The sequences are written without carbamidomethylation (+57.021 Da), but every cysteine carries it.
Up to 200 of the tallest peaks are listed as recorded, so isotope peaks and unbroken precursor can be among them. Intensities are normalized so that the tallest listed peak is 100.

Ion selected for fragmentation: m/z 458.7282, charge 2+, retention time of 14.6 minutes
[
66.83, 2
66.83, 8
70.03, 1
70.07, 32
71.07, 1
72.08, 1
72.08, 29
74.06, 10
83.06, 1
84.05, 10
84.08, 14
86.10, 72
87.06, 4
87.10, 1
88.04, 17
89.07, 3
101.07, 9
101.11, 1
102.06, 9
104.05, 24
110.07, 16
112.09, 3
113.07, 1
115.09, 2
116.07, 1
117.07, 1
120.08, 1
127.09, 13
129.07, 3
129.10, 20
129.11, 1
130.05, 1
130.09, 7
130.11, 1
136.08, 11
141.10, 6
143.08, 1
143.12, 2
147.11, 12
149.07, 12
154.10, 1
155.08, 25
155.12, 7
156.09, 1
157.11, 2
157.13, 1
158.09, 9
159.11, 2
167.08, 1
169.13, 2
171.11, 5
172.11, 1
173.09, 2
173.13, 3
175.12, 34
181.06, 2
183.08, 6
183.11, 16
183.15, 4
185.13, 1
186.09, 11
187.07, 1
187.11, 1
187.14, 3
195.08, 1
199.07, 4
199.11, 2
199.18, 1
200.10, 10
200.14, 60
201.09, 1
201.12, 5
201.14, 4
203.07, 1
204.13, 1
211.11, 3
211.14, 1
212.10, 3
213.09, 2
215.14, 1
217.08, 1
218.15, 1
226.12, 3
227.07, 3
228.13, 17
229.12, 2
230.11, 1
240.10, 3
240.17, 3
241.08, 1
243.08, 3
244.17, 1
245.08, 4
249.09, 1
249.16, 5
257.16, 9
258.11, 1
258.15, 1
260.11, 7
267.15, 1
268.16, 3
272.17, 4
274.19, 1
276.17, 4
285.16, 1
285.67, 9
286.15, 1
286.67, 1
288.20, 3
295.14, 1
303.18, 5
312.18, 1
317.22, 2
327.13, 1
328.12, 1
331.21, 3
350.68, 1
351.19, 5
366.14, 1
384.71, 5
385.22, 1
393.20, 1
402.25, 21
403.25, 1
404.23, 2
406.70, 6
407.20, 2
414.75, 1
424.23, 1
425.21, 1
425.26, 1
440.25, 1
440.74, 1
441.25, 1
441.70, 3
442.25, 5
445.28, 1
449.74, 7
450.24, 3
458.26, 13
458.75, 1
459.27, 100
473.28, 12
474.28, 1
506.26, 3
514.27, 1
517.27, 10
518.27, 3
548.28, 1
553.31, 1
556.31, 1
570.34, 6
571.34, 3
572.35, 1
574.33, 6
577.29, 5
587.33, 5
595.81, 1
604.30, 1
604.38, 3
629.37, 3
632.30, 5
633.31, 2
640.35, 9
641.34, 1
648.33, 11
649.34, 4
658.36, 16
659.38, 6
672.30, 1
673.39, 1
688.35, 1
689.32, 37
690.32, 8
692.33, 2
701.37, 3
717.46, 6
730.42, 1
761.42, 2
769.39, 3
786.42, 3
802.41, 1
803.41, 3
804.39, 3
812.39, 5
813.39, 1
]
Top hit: NLGN(deam)DAGVR
Probability: 99%
Calculated monoisotopic mass: 915.4410 Da; Precursor mass error: +0.9 ppm; Explained intensity: 33%; Bonds covered: 8 of 8; From protein: Organic hydroperoxide resistance protein (ohr, Q1DEK0); Taxon: Myxococcus xanthus; Observed mass: 915.442 Da; Order not shown by the fragments: none
Ions assigned:
72.08: Imm-V
86.10: Imm-L/I
87.06: a1
87.10: Imm-L/I+i
88.04: Imm-D
112.09: Imm-R-NH3
129.11: Imm-R
157.11: y1-H2O
158.09: y1-NH3
175.12: y1
200.14: a2
201.14: a2+i
211.11: b2-NH3
228.13: b2
257.16: a3
267.15: b3-H2O
274.19: y2
285.16: b3
331.21: y3
385.22: y4-NH3
402.25: y4
403.25: y4+i
517.27: y5
518.27: y5+i
632.30: y6
633.31: y6+i
672.30: y7-NH3
689.32: y7
690.32: y7+i
802.41: y8

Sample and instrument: The sample originates from Myxococcus xanthus DK 1622. Conditions of this sample: strain: DK1622 derivative. Proteins were digested with trypsin. Instrument for these spectra: Q Exactive.